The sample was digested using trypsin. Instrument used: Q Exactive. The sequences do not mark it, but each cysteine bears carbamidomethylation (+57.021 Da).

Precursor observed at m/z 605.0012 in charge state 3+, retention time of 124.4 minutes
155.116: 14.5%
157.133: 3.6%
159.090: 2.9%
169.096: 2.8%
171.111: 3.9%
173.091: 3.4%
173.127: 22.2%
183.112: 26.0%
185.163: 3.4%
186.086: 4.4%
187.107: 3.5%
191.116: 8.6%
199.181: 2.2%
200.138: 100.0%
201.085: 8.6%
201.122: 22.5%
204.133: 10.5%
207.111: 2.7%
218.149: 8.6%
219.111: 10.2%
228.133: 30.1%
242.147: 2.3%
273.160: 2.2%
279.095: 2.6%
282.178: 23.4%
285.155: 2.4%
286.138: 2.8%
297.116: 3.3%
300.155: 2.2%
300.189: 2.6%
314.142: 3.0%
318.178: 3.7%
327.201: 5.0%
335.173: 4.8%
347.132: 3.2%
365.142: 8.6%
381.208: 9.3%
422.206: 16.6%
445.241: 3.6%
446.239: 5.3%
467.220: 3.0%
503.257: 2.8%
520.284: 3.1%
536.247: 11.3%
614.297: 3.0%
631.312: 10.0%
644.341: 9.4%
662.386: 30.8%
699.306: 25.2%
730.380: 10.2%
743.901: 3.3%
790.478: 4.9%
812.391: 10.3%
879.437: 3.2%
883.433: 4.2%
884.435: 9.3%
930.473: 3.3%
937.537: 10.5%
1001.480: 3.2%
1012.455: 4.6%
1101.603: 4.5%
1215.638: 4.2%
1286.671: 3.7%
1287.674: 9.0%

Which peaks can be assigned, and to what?
- 218.149: y2 +AK
- 381.208: y3 +Y
- 662.386: y6 +PAL
- 790.478: y7 +K
- 937.537: y8 +F
- 1215.638: y10 +DY
- 1286.671: y11 +A
- 743.901: y13 2+ +TV
- 228.133: b2 +NI
- 327.201: b3 +V
- 201.122: y2-NH3
- 200.138: a2
- 282.178: internal PAL
- 286.138: internal VAD
- 300.189: internal VTV
- 445.241: internal PALY

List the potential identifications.
NIVTVADYFKPALYAK
How sure: almost certain

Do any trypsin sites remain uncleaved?
None present.

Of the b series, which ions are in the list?
b2 and b3.

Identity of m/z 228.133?
m/z 228.133 is assigned as b2, that is, the first 2 residues (NI), charge 1+.

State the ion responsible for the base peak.
m/z 200.138 corresponds to a2, i.e. the first 2 residues (NI), charge 1+, minus CO.